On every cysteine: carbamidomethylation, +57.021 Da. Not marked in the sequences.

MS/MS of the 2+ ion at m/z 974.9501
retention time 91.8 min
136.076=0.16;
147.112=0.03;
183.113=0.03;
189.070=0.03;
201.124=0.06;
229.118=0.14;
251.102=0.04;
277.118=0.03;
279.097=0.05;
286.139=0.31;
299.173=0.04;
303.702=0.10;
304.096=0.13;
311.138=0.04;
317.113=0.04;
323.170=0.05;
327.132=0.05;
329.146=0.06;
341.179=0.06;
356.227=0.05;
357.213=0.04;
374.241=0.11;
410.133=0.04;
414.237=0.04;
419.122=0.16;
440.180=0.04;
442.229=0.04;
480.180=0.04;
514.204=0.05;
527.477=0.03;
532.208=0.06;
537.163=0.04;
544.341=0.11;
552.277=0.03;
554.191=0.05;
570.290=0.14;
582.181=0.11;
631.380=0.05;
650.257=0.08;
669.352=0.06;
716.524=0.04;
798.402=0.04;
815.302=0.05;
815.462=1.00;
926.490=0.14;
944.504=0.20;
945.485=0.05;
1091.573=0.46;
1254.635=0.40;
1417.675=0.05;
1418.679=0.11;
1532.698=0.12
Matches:
1. IDGMDYYFEPSSGIQVK (prob. 99%)
Calculated mass: 1947.8924 Da
Bonds covered: 11 of 16
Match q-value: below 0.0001
Neutral mass: 1947.886 Da
Order not fixed by the main ion series: I1-D2, M4-D5, P10-S11, G13-I14, Q15-V16
Peak labels:
136.076 → imm Y
147.112 → y1
189.070 → int(GM)
201.124 → a2
229.118 → b2
251.102 → int(DY-28)
277.118 → int(FE)
279.097 → int(DY)
286.139 → b3
299.173 → int(GIQ)
304.096 → int(DGM)
311.138 → int(YF)
327.132 → int(YY)
329.146 → int(PSSG)
356.227 → y3-18
357.213 → y3-17
374.241 → y3
419.122 → int(DGMD)
440.180 → int(YFE)
442.229 → int(PSSGI)
532.208 → b5
544.341 → y5
570.290 → int(PSSGIQ)
631.380 → y6
815.462 → y8
926.490 → y9-18
944.504 → y9
1091.573 → y10
1254.635 → y11

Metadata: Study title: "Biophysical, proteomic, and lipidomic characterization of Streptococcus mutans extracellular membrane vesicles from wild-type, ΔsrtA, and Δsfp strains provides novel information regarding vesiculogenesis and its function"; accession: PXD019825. The sample was taken from Streptococcus mutans serotype C. Recorded for this sample: material: cytoplasmic membrane; medium: Terleckyj defined medium; genotype: sfp deletion. Proteins were proteolysed with trypsin. Instrument of acquisition: Q Exactive HF.